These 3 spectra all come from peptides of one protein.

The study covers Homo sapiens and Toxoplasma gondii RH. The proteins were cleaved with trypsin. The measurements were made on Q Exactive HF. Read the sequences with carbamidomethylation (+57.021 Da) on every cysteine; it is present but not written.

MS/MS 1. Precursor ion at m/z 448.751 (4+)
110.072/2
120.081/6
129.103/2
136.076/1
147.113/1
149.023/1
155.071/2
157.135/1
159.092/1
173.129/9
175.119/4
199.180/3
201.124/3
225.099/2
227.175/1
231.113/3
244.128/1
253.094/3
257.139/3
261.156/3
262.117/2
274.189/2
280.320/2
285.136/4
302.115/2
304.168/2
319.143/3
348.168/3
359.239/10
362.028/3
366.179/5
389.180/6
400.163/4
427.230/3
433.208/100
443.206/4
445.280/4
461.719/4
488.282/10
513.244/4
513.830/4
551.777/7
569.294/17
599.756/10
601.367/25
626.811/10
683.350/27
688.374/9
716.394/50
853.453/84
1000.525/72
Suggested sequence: LLSLLDHFHDLEALR
Probability: 99%
Explained peaks: 110.072 = immonium H | 120.081 = immonium F | 173.129 = int(LS-CO) | 175.119 = y1 | 199.180 = a2 | 201.124 = int(LS) | 225.099 = int(DH-CO) | 227.175 = b2 | 253.094 = int(DH) | 257.139 = int(HF-CO) | 285.136 = int(HF) | 359.239 = y3 | 366.179 = int(LDH) | 400.163 = int(DHF) | 427.230 = y7++ | 488.282 = y4 | 513.244 = int(LDHF) | 569.294 = y9++ | 601.367 = y5 | 626.811 = y10++ | 683.350 = y11++ | 716.394 = y6 | 853.453 = y7 | 1000.525 = y8

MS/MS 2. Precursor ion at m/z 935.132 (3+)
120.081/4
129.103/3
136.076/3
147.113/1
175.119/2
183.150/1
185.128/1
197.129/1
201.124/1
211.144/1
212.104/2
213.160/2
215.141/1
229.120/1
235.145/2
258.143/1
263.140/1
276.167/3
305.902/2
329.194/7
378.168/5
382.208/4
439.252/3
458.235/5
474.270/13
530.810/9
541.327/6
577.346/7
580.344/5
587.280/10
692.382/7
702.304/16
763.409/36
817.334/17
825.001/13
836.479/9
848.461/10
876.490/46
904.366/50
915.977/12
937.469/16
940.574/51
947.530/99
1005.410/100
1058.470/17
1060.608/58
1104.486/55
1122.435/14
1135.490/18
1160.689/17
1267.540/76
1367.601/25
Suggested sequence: VGHALVDAIALVYDVYVTSDDEEGPR
Probability: 99%
Explained peaks: 129.103 = a2 | 136.076 = immonium Y | 175.119 = y1 | 185.128 = int(AL) | 201.124 = int(VT) | 213.160 = int(LV) | 235.145 = int(VY-CO) | 263.140 = int(VY) | 329.194 = y3 | 378.168 = int(VYD) | 382.208 = b8++ | 458.235 = y4 | 474.270 = b10++ | 530.810 = b11++ | 577.346 = b6 | 580.344 = b12++ | 587.280 = y5 | 702.304 = y6 | 763.409 = b8 | 817.334 = y7 | 876.490 = b9 | 904.366 = y8 | 947.530 = b10 | 1005.410 = y9 | 1060.608 = b11 | 1104.486 = y10 | 1267.540 = y11

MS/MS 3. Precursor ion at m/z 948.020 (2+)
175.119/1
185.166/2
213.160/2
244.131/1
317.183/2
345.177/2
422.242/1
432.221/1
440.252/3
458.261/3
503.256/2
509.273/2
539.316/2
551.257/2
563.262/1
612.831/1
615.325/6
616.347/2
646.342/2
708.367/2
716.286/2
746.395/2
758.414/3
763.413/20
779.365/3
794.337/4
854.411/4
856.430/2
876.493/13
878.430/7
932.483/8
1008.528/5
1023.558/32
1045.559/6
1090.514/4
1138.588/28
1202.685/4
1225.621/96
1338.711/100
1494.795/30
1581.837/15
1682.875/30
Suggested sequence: LVTSGVLSDFIFLAQER
Probability: 99%
Explained peaks: 175.119 = y1 | 185.166 = a2 | 213.160 = b2 | 244.131 = int(SGV) | 345.177 = int(VTSG) | 432.221 = y3 | 440.252 = b5-H2O | 458.261 = b5 | 503.256 = y4 | 539.316 = b6-H2O | 616.347 = y5 | 763.413 = y6 | 876.493 = y7 | 1023.558 = y8 | 1138.588 = y9 | 1225.621 = y10 | 1338.711 = y11 | 1494.795 = y13 | 1581.837 = y14 | 1682.875 = y15

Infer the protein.
Transmembrane protein (BN1205_083240, B9QE07, Toxoplasma gondii).

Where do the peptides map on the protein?
VGHALVDAIALVYDVYVTSDDEEGPR (381-406), LLSLLDHFHDLEALR (581-595), LVTSGVLSDFIFLAQER (812-828).

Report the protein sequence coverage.
Sequence coverage: 58/921 residues, 6%.